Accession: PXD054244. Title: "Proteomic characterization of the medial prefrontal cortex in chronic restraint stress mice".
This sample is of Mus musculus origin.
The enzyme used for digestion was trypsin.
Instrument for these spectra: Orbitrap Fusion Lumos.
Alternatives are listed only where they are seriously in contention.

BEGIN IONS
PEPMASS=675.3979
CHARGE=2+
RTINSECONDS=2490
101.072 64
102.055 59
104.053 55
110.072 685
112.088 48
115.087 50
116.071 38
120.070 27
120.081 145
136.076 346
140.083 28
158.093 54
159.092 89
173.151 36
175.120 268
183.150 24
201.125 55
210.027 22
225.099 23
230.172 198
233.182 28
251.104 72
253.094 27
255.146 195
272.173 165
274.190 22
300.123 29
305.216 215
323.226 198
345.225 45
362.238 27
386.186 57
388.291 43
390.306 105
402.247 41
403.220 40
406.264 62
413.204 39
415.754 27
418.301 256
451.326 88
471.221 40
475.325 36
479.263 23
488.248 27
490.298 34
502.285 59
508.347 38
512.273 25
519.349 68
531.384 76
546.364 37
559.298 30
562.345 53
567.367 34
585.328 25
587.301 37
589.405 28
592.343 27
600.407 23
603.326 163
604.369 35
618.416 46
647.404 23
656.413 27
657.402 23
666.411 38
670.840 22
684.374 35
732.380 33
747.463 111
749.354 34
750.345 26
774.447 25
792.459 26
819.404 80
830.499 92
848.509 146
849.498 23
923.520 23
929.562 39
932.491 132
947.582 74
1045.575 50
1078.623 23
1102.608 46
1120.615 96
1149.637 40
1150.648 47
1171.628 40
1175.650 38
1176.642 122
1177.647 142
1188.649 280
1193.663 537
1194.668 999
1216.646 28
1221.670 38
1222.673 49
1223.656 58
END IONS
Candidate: [TMTpro]-LLSETVMPR (confidence 99%)
Error: +7.7 ppm
Bonds covered: 8 of 8
Protein: Catenin alpha-2 (Ctnna2, Q61301)
Protein's organism: Mus musculus
Observed mass: 1348.781 Da
Fragment assignments: 102.055 immonium E; 104.053 immonium M; 112.088 immonium R-NH3; 158.093 y_1-NH3; 175.120 y_1; 255.146 y_2-NH3; 272.173 y_2; 305.216 cleaved tag; 386.186 y_3-NH3; 390.306 a_1; 403.220 y_3; 418.301 b_1; 502.285 y_4; 531.384 b_2; 585.328 y_5-H2O; 600.407 b_3-H2O; 603.326 y_5; 618.416 b_3; 732.380 y_6; 747.463 b_4; 819.404 y_7; 830.499 b_5-H2O; 848.509 b_5; 929.562 b_6-H2O; 932.491 y_8; 947.582 b_6; 1078.623 b_7